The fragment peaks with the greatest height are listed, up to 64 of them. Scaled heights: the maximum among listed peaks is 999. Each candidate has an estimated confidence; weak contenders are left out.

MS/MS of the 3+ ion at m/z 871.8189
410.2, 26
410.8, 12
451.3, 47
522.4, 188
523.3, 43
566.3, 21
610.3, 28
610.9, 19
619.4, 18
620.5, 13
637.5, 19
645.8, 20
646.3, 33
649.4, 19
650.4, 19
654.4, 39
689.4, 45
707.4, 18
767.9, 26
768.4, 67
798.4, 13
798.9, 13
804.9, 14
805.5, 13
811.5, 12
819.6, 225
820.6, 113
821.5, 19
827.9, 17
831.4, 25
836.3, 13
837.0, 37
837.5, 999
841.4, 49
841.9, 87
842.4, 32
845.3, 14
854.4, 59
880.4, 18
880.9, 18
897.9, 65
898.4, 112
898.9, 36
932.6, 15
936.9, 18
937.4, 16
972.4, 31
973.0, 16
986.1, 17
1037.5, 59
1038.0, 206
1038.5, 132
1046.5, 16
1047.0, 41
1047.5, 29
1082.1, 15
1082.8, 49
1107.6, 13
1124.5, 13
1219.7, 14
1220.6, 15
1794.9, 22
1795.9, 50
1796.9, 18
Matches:
- [TMTpro]-VVSDQSWLADEFIPTVAK[TMTpro] [90%]
Modified residues: a TMTpro tag on the N-terminus and a TMTpro tag on K18
Chemical formula: C108[13C]14H191N23[15N]4O35
Mass error: +0.1 ppm
Explained intensity: 28%
Bond coverage: 6 of 17
From protein: Malate dehydrogenase (mdh, A0A291QDZ5)
Observed mass: 2612.435 Da
Termini: one end was not made by the enzyme
Assigned peaks:
410.2, 26 <y(5)^2+>
410.8, 12 <none>
451.3, 47 <y(1)>
522.4, 188 <y(2)>
523.3, 43 <y(2) isotope>
566.3, 21 <none>
610.3, 28 <b(8)^2+>
610.9, 19 <none>
619.4, 18 <none>
620.5, 13 <none>
637.5, 19 <none>
645.8, 20 <none>
646.3, 33 <none>
649.4, 19 <none>
650.4, 19 <none>
654.4, 39 <none>
689.4, 45 <none>
707.4, 18 <none>
767.9, 26 <b(11)^2+>
768.4, 67 <none>
798.4, 13 <none>
798.9, 13 <none>
804.9, 14 <none>
805.5, 13 <none>
811.5, 12 <none>
819.6, 225 <y(5)>
820.6, 113 <y(5) isotope>
821.5, 19 <none>
827.9, 17 <none>
831.4, 25 <none>
836.3, 13 <none>
837.0, 37 <none>
837.5, 999 <none>
841.4, 49 <none>
841.9, 87 <b(12)^2+>
842.4, 32 <none>
845.3, 14 <none>
854.4, 59 <none>
880.4, 18 <none>
880.9, 18 <none>
897.9, 65 <none>
898.4, 112 <b(13)^2+>
898.9, 36 <none>
932.6, 15 <none>
936.9, 18 <none>
937.4, 16 <none>
972.4, 31 <none>
973.0, 16 <none>
986.1, 17 <none>
1037.5, 59 <b(16)-18^2+>
1038.0, 206 <none>
1038.5, 132 <none>
1046.5, 16 <none>
1047.0, 41 <none>
1047.5, 29 <none>
1082.1, 15 <none>
1082.8, 49 <none>
1107.6, 13 <none>
1124.5, 13 <none>
1219.7, 14 <none>
1220.6, 15 <none>
1794.9, 22 <b(13)>
1795.9, 50 <none>
1796.9, 18 <none>

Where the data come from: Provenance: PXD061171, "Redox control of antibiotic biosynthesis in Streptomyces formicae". Species: Streptomyces formicae. Proteins were subjected to digestion with trypsin. Acquired on Orbitrap Eclipse with CID. Fragment m/z values are accurate only to about 0.5.